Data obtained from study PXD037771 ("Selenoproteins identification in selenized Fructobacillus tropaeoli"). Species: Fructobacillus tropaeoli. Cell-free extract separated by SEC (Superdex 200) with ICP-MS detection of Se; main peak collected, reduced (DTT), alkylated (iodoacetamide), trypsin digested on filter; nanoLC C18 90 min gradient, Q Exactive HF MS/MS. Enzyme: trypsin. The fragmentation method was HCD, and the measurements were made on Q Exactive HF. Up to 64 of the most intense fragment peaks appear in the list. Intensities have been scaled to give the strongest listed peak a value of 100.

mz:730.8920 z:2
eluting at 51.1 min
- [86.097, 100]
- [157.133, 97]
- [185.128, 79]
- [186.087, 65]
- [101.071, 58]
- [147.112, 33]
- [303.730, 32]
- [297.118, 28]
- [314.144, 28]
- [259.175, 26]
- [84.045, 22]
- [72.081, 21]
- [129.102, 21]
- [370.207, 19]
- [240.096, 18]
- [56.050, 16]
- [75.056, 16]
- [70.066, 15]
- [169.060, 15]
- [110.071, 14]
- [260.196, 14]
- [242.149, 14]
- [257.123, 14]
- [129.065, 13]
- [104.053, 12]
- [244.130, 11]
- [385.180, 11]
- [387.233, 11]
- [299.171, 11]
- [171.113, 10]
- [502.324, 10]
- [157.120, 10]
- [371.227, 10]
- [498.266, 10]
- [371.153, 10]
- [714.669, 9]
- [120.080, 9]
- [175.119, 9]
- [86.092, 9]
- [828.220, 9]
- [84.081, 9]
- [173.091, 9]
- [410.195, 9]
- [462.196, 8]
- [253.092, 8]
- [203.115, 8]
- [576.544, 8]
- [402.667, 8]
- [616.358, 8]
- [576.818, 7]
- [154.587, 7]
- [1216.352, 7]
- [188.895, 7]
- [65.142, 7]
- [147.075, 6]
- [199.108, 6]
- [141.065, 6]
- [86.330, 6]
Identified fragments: 147.112 y1 +K; 260.196 y2 +L; 502.324 y4 +LE; 185.128 b2 +AL; 242.149 b3 +G; 370.207 b4 +Q; 498.266 b5 +Q; 129.102 y1-H2O; 371.227 y3-H2O; 157.133 a2; 299.171 internal LGQ; 314.144 internal GQQ; 462.196 internal PSYN; 70.066 P immonium; 84.045 E-H2O immonium; 84.081 K-NH3 immonium; 86.097 L/I immonium; 101.071 Q immonium
Match: ALGQQPSYNLELK (prob. 0.99)
PTMs: none
Bond coverage: 7 of 12
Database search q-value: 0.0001
From protein: DNA ligase (ligA, A0ABM9MZ02)